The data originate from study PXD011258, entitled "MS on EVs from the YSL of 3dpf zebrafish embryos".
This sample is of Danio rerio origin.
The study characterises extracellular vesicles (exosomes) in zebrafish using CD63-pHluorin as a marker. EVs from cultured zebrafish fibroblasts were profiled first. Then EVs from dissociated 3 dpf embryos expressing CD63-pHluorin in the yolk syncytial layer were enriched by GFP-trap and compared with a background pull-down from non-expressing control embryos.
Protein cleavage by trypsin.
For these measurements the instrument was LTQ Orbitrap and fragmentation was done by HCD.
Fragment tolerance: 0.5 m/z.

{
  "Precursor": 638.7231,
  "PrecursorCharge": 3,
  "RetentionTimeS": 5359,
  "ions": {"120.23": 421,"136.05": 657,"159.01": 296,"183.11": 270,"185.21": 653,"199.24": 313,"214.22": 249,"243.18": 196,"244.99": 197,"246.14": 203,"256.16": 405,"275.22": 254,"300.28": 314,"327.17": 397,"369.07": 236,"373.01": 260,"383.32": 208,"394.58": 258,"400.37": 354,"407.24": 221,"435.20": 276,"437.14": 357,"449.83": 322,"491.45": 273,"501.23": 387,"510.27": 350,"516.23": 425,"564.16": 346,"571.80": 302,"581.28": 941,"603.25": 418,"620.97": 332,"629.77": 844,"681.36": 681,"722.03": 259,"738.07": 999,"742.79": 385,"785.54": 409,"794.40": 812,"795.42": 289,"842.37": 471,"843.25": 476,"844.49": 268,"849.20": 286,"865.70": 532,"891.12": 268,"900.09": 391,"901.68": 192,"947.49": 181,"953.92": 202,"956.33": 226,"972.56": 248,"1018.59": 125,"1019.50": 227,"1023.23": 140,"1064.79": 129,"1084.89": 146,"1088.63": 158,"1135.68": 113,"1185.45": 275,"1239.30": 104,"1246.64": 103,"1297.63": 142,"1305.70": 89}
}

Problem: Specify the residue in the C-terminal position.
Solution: K, that is, lysine.

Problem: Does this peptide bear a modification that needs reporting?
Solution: None to report.

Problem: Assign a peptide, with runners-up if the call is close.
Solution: LAAAILGGIDQIHIKPGVK (near certain, 99%)

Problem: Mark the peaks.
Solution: y_2 +VK = 246.14, y_4 +PG = 400.37, y_9 = 1019.50, y_9²⁺ = 510.27, y_13²⁺ = 681.36, y_14²⁺ +L = 738.07, y_15²⁺ +I = 794.40, y_17²⁺ +AA = 865.70, b_2 +LA = 185.21, b_3 +A = 256.16, b_4 +A = 327.17, y_4-NH3 = 383.32

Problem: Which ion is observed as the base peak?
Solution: The peak at m/z 738.07 is assigned to y_14²⁺, which represents the last 14 residues (LGGIDQIHIKPGVK), charge 2+.

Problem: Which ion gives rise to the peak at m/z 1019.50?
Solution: The signal at m/z 1019.50 corresponds to y_9, namely the last 9 residues (QIHIKPGVK), charge 1+.

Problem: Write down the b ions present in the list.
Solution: b2, b3 and b4.